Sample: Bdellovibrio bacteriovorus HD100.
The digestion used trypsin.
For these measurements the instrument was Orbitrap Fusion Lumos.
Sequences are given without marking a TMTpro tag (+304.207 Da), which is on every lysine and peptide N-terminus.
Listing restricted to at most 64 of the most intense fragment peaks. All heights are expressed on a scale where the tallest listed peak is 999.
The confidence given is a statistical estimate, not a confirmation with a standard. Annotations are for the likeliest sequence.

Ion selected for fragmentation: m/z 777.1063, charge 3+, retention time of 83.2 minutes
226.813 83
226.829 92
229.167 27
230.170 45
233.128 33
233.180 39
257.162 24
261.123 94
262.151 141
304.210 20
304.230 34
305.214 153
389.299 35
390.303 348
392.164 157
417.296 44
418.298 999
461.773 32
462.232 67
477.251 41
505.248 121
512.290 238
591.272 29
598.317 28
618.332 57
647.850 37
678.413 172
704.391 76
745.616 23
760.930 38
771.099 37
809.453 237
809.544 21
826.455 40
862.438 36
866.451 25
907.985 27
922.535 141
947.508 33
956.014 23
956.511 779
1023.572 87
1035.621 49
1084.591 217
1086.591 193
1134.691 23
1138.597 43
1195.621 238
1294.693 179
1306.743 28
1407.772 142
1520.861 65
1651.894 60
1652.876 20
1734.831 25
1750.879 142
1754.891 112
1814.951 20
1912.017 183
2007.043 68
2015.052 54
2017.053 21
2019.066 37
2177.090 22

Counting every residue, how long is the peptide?
15 residues in total.

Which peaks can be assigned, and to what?
262.15,y2
462.23,y4
591.27,y5
1023.57,y6
512.29,y6^2+
1138.60,y7
1195.62,y8
598.32,y8^2+
1294.69,y9
647.85,y9^2+
1407.77,y10
704.39,y10^2+
1520.86,y11
760.93,y11^2+
1651.89,y12
826.46,y12^2+
1814.95,y13
907.99,y13^2+
1912.02,y14
956.51,y14^2+
418.30,b1
678.41,b3
809.45,b4
922.54,b5
1035.62,b6
1134.69,b7
1306.74,b9
947.51,y14-H2O^2+
390.30,a1
771.10,precursor-H2O^3+
233.13,internal PY-CO
261.12,internal PY
392.16,internal PYM
505.25,internal PYMI
618.33,internal PYMII
305.21,whole tag

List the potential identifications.
IPYMIIVGDKEAESR [almost certain]

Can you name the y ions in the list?
y2, y4, y5, y6, y7, y8, y9, y10, y11, y12, y13 and y14.